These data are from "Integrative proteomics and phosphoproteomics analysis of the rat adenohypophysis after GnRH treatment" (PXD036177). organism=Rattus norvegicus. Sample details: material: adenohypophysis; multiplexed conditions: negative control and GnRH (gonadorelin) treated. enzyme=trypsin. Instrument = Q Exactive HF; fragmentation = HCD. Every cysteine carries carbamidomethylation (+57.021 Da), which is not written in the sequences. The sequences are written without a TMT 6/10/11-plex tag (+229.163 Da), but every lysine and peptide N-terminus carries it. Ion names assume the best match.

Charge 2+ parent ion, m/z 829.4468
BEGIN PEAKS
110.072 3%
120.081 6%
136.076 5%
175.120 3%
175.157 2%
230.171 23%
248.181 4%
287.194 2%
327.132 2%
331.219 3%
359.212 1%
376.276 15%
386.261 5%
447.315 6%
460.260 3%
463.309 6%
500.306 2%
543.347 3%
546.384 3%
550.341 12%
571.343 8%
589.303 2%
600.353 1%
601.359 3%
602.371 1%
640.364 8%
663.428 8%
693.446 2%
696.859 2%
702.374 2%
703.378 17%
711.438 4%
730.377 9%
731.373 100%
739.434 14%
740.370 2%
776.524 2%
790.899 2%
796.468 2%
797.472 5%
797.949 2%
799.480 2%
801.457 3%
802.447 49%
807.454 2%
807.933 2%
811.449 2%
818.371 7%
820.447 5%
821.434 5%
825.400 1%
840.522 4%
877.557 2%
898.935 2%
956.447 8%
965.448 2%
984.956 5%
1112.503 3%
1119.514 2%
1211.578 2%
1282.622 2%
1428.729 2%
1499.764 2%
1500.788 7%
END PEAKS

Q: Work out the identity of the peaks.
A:
  376.276 y1
  447.315 y2
  546.384 y3
  693.446 y4
  840.522 y5
  331.219 b1
  460.260 b2
  589.303 b3
  818.371 b5
  965.448 b6
  1112.503 b7
  1211.578 b8
  1282.622 b9
  820.447 prec-H2O++
  120.081 immonium F
  230.171 cleaved tag

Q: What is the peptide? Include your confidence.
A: TEENDFFVAK (secure)

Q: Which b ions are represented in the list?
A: b1, b2, b3, b5, b6, b7, b8 and b9.